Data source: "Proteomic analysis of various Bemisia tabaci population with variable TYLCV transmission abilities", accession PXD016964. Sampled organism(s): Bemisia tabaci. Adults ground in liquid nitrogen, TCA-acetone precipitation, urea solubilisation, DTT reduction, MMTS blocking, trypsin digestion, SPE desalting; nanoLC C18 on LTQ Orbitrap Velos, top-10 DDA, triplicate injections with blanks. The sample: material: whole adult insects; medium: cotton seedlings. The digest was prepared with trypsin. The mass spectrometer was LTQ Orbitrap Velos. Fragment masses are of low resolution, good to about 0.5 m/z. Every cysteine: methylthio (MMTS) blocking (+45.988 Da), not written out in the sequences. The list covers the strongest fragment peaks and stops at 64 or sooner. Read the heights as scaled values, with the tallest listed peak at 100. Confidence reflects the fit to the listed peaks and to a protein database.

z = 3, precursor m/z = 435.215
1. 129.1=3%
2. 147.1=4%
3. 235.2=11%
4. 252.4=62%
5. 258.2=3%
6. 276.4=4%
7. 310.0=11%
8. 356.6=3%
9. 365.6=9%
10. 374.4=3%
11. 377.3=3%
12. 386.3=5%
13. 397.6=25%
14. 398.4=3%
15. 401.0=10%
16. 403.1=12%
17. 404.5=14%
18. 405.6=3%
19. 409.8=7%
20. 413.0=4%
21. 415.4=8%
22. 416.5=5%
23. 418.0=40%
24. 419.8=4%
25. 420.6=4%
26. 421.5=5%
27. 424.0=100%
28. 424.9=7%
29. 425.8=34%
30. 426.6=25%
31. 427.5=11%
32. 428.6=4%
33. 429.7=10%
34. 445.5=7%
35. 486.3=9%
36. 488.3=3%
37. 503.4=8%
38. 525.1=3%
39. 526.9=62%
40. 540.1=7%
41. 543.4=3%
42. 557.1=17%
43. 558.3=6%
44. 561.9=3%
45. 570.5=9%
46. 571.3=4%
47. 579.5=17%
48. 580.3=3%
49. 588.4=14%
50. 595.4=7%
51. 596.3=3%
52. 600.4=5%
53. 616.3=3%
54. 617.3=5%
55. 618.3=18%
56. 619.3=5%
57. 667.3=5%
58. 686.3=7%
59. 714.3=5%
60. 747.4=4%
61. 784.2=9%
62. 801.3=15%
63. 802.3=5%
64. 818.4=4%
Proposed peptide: NHYAAEDVKEK 99%
Mods: none; Calculated mass: 1302.6204 Da; Cleavages seen: 9 of 10; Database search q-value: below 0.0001; Source protein: SH3 domain-containing protein (BEMITA_LOCUS3371, A0A9P0CBB6); Residues: 514-524; Taxon: Bemisia tabaci; Precursor neutral mass: 1302.623 Da; Residues whose order the peaks leave open: K9-E10
Explained peaks:
| m/z | ion |
|---|---|
| 526.9 | y9^2 |
| 252.4 | b2 or y4^2 |
| 397.6 | y10^3 |
| 618.3 | y5 |
| 557.1 | b5 |
| 579.5 | b10^2 |
| 801.3 | b7 |
| 404.5 | y3 |
| 310.0 | y5^2 |
| 235.2 | b2-NH3 |
| 429.7 | prec-H2O^3 |
| 401.0 | y7-H2O^2 or b7^2 |
| 486.3 | b4 |
| 570.5 | b10-H2O^2 |
| 415.4 | b3 |
| 503.4 | y4 |
| 595.4 | y10^2 |
| 445.5 | y8^2 |
| 409.8 | y7^2 |
| 686.3 | b6 |
| 558.3 | b5 13C |
| 386.3 | y3-H2O |
| 802.3 | b7 13C |
| 619.3 | y5 13C |
| 818.4 | y7 |
| 747.4 | y6 |
| 147.1 | y1 |
| 405.6 | y3 13C |
| 258.2 | y2-H2O |
| 374.4 | y6^2 |